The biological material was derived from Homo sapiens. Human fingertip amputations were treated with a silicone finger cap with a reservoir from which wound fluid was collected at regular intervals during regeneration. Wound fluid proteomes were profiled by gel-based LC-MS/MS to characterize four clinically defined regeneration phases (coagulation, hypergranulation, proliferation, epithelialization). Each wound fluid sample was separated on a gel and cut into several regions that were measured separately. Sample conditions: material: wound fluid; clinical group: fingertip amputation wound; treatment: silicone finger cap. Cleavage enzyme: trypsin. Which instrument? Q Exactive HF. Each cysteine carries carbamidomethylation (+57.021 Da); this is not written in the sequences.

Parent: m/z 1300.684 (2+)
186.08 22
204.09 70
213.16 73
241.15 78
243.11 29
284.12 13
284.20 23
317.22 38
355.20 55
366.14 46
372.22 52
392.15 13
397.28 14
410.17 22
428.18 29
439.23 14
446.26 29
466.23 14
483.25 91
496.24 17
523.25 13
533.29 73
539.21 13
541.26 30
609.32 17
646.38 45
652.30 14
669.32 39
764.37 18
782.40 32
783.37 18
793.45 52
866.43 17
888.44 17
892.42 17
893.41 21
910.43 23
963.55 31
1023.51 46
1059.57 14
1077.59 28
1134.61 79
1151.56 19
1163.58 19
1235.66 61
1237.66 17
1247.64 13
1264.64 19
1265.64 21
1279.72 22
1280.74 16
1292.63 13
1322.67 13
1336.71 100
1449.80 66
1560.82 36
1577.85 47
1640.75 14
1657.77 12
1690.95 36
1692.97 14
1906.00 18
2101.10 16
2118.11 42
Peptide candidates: no peptide assigned
Neutral mass: 2599.353 Da